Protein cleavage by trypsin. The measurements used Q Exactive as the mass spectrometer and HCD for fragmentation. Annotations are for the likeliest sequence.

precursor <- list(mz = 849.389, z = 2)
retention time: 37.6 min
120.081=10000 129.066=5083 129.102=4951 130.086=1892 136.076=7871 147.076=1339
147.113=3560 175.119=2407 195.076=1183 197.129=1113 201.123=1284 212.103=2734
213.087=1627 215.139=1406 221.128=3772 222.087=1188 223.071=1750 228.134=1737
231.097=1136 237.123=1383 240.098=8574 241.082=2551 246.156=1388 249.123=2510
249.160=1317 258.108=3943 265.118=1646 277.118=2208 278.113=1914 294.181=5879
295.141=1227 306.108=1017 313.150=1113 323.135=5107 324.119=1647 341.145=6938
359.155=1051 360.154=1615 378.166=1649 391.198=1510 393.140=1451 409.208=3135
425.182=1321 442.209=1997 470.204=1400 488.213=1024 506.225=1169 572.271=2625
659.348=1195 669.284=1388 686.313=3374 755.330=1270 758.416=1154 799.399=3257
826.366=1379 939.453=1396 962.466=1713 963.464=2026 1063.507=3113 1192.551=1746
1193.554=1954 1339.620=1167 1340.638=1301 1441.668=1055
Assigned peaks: 120.081 is immonium F, 129.102 is y1-H2O, 130.086 is y1-NH3, 136.076 is immonium Y, 147.113 is y1, 213.087 is ET-H2O internal, 221.128 is TF-CO internal, 228.134 is LN internal, 231.097 is ET internal, 237.123 is TY-CO internal, 240.098 is b2-H2O, 241.082 is b2-NH3, 249.123 is TF internal, 258.108 is b2, 265.118 is TY internal, 277.118 is FE internal, 278.113 is NY internal, 294.181 is y2, 341.145 is b3-H2O, 359.155 is b3, 360.154 is TFE-H2O internal, 378.166 is TFE internal, 391.198 is y3-H2O, 393.140 is NYD internal, 409.208 is y3, 488.213 is b4-H2O, 506.225 is b4, 572.271 is y4, 669.284 is y5-NH3, 686.313 is y5, 799.399 is y6, 962.466 is y7, 963.464 is y7 M+1, 1063.507 is y8, 1192.551 is y9, 1193.554 is y9 M+1, 1339.620 is y10
Possible identities:
* EQTFETYLNYDFK, 99%
Chemical formula: C79H108N16O26
Calculated monoisotopic mass: 1696.7621 Da
Observed mass: 1696.763 Da
Stretches of unproven order: E1-Q2